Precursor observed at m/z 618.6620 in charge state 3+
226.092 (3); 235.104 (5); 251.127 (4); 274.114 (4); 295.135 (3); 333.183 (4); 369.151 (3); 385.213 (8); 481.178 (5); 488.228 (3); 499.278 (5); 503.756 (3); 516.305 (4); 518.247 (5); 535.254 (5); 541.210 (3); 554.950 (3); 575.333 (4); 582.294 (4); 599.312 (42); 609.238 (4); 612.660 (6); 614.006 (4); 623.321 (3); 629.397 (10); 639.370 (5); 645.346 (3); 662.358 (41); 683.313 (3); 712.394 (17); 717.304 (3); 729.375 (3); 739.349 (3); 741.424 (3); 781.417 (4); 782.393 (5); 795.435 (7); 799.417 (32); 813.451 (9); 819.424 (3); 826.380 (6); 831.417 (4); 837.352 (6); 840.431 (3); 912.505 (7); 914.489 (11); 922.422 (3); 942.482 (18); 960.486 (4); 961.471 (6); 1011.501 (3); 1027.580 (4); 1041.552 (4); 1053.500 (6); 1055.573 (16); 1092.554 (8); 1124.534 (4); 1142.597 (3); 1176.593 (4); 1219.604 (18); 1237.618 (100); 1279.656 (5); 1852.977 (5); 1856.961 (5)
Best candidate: RLDVDITELHSWITR
How sure: near certain
Mods: none
Elemental formula: C82H132N24O25
Calculated monoisotopic mass: 1852.9795 Da
Precursor mass error: -8.3 ppm
Matched intensity: 47%
Bonds covered: 9 of 14
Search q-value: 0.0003
Protein match: Dystrophin (Dmd, P11531)
Residues: 725-739
Species: Mus musculus
Fragment ions: 385.213 = b3, 575.333 = y4, 582.294 = b5-NH3, 599.312 = b5, 612.660 = precursor-H2O+++, 645.346 = y5-NH3, 662.358 = y5, 712.394 = b6, 781.417 = y6-H2O, 782.393 = y6-NH3, 795.435 = b7-H2O, 799.417 = y6, 813.451 = b7, 840.431 = b14++, 912.505 = y7, 914.489 = a8, 942.482 = b8, 1027.580 = a9, 1041.552 = y8, 1055.573 = b9, 1142.597 = y9, 1279.656 = b11

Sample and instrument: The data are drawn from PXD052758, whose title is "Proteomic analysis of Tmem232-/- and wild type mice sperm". The sample derives from Mus musculus. Experimental condition: material: sperm from caudal epididymis; time: 8 weeks old; multiplexed genotypes: Tmem232 knockout and wild type. The peptides come from proteins digested with trypsin. The mass spectrometer was timsTOF Pro. Peaks come from MaxQuant's processed lists, in which most multiply charged fragments are given as 1+.